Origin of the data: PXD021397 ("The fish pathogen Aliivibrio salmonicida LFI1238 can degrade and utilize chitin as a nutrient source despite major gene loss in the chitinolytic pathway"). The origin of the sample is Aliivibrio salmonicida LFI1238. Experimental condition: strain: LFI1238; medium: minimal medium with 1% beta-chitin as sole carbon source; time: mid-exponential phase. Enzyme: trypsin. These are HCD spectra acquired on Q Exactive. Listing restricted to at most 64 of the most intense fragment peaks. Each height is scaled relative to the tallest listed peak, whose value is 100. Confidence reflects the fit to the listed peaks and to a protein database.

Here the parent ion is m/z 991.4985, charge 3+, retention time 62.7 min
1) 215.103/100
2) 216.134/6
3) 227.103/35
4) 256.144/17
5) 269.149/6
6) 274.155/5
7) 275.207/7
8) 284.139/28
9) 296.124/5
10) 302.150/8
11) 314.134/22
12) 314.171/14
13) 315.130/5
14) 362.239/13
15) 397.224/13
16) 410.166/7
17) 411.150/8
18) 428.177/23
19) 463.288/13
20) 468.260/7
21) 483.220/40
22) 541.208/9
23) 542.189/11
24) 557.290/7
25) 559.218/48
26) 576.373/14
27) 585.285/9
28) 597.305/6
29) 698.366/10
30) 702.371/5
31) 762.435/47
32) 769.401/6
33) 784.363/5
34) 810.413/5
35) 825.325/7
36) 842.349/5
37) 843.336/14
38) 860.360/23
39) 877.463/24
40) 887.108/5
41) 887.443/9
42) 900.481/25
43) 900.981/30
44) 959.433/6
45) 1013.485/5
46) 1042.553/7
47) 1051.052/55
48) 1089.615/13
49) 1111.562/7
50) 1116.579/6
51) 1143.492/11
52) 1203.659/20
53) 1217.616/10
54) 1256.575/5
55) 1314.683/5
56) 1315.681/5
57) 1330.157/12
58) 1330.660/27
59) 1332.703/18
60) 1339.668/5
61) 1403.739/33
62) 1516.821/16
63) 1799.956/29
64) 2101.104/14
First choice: DVVPESNMPGFPWLAENVLDGELTSKK (confidence 99%)
Theoretical neutral mass: 2971.4637 Da
Explained intensity: 79%
Backbone bonds with an ion: 16 of 26
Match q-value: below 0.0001
Protein: Mono-heme cytochrome c (fixO, B6ELT1)
Observed mass: 2971.474 Da
Order taken from the database: D1-V2, P4-N7, P9-F11, P12-W13, V18-L19, G21-E22
Annotated peaks:
275.207	y2
362.239	y3
463.288	y4
576.373	y5
762.435	y7
877.463	y8
1089.615	y10
1203.659	y11
1332.703	y12
1403.739	y13
702.371	y13++
1516.821	y14
1799.956	y16
900.481	y16++
2101.104	y19
1051.052	y19++
1116.579	y20++
1330.157	y24++
887.108	y24+++
215.103	b2
314.171	b3
1314.683	y12-H2O
1315.681	y12-NH3
216.134	internal SK
227.103	internal PE
256.144	internal PW-CO
284.139	internal PW
296.124	internal PES-H2O
302.150	internal PGF
314.134	internal PES
315.130	internal AEN
397.224	internal PWL
428.177	internal PESN
468.260	internal PWLA
559.218	internal PESNM
585.285	internal PGFPW
597.305	internal PWLAE
698.366	internal PGFPWL
887.443	y24+++ isotope
900.981	y16++ isotope
1330.660	y24++ isotope